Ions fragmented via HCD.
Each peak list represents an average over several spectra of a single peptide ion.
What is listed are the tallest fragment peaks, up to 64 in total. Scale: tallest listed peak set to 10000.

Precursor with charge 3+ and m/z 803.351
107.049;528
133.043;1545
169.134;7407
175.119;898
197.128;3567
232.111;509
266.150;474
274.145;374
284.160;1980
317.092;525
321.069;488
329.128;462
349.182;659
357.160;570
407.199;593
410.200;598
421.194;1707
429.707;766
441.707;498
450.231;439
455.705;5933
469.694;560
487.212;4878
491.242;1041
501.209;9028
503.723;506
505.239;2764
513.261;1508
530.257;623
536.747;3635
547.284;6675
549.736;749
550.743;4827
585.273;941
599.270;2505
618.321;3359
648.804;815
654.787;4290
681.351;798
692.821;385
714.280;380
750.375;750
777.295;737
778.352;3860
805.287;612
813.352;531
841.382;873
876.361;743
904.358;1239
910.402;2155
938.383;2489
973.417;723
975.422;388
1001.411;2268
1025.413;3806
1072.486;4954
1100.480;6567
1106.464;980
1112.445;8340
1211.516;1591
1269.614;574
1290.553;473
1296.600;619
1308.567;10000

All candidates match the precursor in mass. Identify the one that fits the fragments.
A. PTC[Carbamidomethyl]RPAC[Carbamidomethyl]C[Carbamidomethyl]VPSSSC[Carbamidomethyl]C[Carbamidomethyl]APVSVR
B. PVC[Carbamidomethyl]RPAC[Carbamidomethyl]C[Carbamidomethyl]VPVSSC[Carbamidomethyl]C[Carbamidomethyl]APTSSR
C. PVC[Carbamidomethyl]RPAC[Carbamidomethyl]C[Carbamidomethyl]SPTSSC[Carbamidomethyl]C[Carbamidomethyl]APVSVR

It's B: PVC[Carbamidomethyl]RPAC[Carbamidomethyl]C[Carbamidomethyl]VPVSSC[Carbamidomethyl]C[Carbamidomethyl]APTSSR. Matched b and y ions stand at 1 for A, 28 for B and 10 for C.

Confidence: confident
Ions assigned: [(133.043, "Imm-C(cam)"), (169.134, "a2"), (175.119, "y1"), (197.128, "b2"), (266.150, "int PVS-H2O"), (274.145, "y5^2+"), (284.160, "int PVS"), (321.069, "int C[Carbamidomethyl]C[Carbamidomethyl]"), (329.128, "int PAC[Carbamidomethyl]"), (349.182, "y3"), (357.160, "b3"), (421.194, "b7^2+"), (450.231, "y4"), (469.694, "y8^2+"), (501.209, "b8^2+"), (513.261, "b4"), (530.257, "y5-NH3"), (547.284, "y5"), (550.743, "b9^2+"), (599.270, "b10^2+"), (618.321, "y6"), (648.804, "b11^2+"), (654.787, "y12^2+"), (681.351, "b6"), (778.352, "y7"), (841.382, "b7"), (938.383, "y8"), (973.417, "a8"), (1001.411, "b8"), (1025.413, "y9"), (1072.486, "a9"), (1100.480, "b9"), (1106.464, "y19^2+"), (1112.445, "y10"), (1211.516, "y11"), (1290.553, "y12-H2O"), (1296.600, "b11"), (1308.567, "y12")]